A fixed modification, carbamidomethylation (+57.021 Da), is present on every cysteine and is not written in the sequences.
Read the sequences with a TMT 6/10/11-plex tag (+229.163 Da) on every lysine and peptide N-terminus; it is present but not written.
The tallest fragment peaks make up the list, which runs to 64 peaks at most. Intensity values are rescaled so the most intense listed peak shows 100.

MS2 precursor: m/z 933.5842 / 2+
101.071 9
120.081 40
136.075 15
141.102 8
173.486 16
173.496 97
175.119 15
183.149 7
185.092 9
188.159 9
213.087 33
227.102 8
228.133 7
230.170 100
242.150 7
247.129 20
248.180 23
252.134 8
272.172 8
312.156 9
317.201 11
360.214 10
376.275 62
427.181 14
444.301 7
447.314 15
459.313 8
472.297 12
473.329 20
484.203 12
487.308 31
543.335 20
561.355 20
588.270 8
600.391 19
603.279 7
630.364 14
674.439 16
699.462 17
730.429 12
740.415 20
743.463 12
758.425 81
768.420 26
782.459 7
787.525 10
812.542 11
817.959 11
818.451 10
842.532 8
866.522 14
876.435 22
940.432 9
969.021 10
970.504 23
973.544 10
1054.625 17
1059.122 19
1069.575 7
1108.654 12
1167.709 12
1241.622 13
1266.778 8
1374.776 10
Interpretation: SGLLVLTTPLASLVPR
Estimated confidence: probable
Modifications: only the fixed ones; Mass error: -0.8 ppm; Bond coverage: 7 of 15; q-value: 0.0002; Observed mass: 1865.154 Da; Residues the ladder does not order: G2-L3, T7-V14
Identified fragments: {"cleaved tag": 230.17, "b3": 487.31, "b4": 600.39, "y10": 1054.63, "b5": 699.46, "y1": 175.12, "y11": 1167.71, "b1": 317.20, "b6": 812.54, "a3": 459.31, "y12": 1266.78, "y2": 272.17}

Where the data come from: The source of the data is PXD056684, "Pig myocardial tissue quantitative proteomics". The sample was obtained from Sus scrofa domesticus. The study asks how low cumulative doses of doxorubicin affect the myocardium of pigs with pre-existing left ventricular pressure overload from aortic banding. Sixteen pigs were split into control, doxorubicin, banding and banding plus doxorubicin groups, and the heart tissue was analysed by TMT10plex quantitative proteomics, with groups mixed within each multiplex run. Recorded for this sample: strain: Large White; material: myocardial tissue. Proteolysis was carried out with trypsin. MS instrument: Orbitrap Fusion | fragmentation: HCD.